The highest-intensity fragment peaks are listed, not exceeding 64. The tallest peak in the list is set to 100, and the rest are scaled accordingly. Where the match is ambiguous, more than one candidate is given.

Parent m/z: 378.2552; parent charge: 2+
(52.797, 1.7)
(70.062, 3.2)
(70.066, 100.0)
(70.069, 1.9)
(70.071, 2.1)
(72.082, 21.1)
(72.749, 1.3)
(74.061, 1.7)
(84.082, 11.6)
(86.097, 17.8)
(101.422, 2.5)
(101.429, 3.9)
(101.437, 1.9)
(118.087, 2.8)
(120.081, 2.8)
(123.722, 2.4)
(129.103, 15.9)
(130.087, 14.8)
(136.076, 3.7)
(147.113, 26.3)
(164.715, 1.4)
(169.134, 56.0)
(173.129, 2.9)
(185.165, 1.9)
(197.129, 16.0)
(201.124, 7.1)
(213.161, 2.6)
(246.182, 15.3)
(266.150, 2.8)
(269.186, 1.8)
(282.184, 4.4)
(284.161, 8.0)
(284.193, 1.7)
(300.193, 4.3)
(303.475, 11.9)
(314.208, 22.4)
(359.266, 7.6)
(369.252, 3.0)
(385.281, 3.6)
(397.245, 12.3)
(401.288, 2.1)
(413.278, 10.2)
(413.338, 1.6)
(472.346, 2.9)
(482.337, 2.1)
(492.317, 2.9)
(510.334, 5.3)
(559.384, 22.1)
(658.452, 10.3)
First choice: PVSILVK
Chance of being right: 0.99
Modifications: none | Formula: C36H66N8O9 | Precursor mass error: +0.8 ppm | Matched intensity: 88% | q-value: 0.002 | Neutral mass: 754.496 Da | Peptide ends: one end was not made by the enzyme
Interpreted peaks: [(147.113, "y1+ +K"), (246.182, "y2+ +V"), (359.266, "y3+ +L"), (472.346, "y4+ +I"), (559.384, "y5+ +S"), (658.452, "y6+ +V"), (197.129, "b2+ +PV"), (284.161, "b3+ +S"), (397.245, "b4+ +I"), (510.334, "b5+ +L"), (129.103, "y1-H2O+"), (130.087, "y1-NH3+"), (266.150, "b3-H2O+"), (492.317, "b5-H2O+"), (169.134, "a2+"), (482.337, "a5+"), (369.252, "precursor-H2O++"), (173.129, "int. SI-CO"), (185.165, "int. LV-CO"), (201.124, "int. SI"), (213.161, "int. LV"), (282.184, "int. VSI-H2O"), (300.193, "int. VSI"), (314.208, "int. SIL"), (413.278, "int. VSIL"), (70.066, "imm. P"), (72.082, "imm. V"), (84.082, "imm. K-NH3"), (86.097, "imm. L/I")]

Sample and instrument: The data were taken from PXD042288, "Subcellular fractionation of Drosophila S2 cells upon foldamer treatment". This sample is of Drosophila melanogaster origin. Experimental condition: material: cultured cells; medium: Schneider's Drosophila medium; time: 48 h. Cleavage enzyme: trypsin. Measured on Q Exactive HF (HCD).